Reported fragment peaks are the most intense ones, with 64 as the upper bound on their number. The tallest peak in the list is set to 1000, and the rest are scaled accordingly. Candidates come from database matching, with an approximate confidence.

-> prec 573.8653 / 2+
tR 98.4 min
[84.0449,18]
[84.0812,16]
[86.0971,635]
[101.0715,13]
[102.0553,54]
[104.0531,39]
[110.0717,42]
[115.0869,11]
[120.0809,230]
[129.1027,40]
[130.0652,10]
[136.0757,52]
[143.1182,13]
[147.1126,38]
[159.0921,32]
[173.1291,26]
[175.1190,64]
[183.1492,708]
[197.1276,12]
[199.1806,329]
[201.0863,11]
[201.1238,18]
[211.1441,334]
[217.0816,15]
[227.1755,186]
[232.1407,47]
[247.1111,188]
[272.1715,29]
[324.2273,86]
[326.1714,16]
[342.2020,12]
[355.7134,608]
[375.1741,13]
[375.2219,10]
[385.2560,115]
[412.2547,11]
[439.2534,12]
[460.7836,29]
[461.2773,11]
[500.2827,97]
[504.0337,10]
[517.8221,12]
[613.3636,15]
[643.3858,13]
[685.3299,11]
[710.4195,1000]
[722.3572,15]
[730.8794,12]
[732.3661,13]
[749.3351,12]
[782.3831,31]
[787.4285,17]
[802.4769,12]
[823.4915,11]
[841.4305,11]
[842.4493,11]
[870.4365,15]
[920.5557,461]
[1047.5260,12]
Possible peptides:
1. ILPIPIDLPR (0.99)
Modifications: none
Explained intensity: 80%
Protein match: LysR family transcriptional regulator (EHO51_14360, A0A3G8M996)
Residues: 265-274
Residues whose order the peaks leave open: none
Peak assignments: 175.12 -> y1, 272.17 -> y2, 385.26 -> y3, 500.28 -> y4, 613.36 -> y5, 710.42 -> y6, 355.71 -> y6^2, 412.25 -> y7^2, 920.56 -> y8, 460.78 -> y8^2, 227.18 -> b2, 324.23 -> b3, 199.18 -> a2, 183.15 -> LP-CO internal, 211.14 -> LP internal, 326.17 -> PID internal, 342.20 -> IDL internal, 439.25 -> IPID internal, 86.10 -> Imm-L/I

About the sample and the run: Source species: Methylocystis hydrogenophila. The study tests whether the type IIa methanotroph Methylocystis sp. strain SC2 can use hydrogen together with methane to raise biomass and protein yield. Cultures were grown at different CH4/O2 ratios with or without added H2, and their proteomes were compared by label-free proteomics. The sample: strain: SC2; material: cells. The protease here was trypsin. Recorded on Q Exactive.